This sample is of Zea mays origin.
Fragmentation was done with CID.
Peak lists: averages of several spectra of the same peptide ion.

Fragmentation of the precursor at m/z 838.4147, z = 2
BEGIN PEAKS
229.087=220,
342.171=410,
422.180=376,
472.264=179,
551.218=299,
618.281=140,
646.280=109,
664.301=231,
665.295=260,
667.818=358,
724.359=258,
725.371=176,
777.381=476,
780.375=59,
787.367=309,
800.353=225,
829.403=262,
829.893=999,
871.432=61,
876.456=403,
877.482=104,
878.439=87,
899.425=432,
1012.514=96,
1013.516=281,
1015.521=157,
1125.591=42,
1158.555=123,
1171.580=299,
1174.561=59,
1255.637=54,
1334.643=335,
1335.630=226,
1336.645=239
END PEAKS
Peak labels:
229.087: b2
342.171: b3
422.180: y3
551.218: y4
646.280: b6-NH3
664.301: y5
667.818: y11++
724.359: y12++
777.381: y6
800.353: b7
829.403: prec-H2O++
829.893: prec-NH3++
871.432: a8
876.456: y7
899.425: b8
1012.514: b9
1013.516: y8
1125.591: b10
1171.580: y10
1334.643: y11
1335.630: y11 M+1
1336.645: y11 M+2
Hits:
  NNIYGTHVLLESC[+57.0215]R 99%
PTMs: carbamidomethylation on C13
Monoisotopic mass: 1674.8148 Da
Explained intensity: 80%
Bonds covered: 9 of 13